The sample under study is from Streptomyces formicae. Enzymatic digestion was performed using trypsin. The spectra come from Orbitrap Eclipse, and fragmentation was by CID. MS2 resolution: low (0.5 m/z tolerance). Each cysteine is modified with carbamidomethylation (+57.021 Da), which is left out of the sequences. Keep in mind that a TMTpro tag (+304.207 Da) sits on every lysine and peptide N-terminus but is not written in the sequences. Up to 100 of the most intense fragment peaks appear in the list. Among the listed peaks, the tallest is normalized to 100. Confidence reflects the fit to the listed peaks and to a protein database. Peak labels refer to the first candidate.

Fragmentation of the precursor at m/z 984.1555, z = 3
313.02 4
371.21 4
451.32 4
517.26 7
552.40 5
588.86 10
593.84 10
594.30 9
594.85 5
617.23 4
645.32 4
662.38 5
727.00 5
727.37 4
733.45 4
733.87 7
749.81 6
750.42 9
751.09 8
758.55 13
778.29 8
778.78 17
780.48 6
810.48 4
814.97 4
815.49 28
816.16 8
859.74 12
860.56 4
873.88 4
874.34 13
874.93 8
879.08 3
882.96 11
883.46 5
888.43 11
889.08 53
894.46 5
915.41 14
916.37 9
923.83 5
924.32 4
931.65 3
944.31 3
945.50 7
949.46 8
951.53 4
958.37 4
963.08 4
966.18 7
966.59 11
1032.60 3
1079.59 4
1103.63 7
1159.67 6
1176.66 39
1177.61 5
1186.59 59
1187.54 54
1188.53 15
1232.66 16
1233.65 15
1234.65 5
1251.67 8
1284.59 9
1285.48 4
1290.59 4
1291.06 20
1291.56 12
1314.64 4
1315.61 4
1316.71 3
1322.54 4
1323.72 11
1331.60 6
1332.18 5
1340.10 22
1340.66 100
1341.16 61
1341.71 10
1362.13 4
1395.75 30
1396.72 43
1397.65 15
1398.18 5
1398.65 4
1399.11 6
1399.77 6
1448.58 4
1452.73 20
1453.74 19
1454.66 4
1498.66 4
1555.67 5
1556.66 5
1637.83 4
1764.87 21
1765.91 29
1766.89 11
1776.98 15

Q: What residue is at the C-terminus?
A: R = arginine.

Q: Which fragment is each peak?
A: 1186.59 is y12; 1187.54 is y12 iso1; 1395.75 is b10; 1765.91 is b14 iso1; 815.49 is b5; 1340.10 is b24(2+); 1764.87 is b14; 1291.06 is b23(2+); 1452.73 is b11; 1453.74 is b11 iso1; 778.78 is y16(2+); 1232.66 is b9; 1233.65 is b9 iso1; 915.41 is y18-H2O(2+); 758.55 is b4; 859.74 is y17(2+); 882.96 is b14(2+); 593.84 is y12(2+); 1103.63 is b8; 945.50 is y9; 749.81 is y15(2+); 1555.67 is y16; 1556.66 is y16 iso1; 924.32 is y18(2+); 645.32 is b3; 371.21 is y3; 1498.66 is y15; 1314.64 is y13; 931.65 is b15(2+); 1032.60 is b7

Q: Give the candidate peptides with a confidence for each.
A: LVQLGCGAEYGPSQPGSSTAEDAVPR
Conf.: high, 99%

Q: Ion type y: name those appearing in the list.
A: y3, y9, y12, y13, y15, y16, y17 and y18.

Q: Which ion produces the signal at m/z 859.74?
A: At m/z 859.74: y17(2+), corresponding to the last 17 residues (YGPSQPGSSTAEDAVPR), charge 2+.

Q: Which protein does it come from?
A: Putative reductase (KY5_5288, A0A291QFL4), residues 101 to 126.

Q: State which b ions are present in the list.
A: b3, b4, b5, b7, b8, b9, b10, b11, b14, b15, b23 and b24.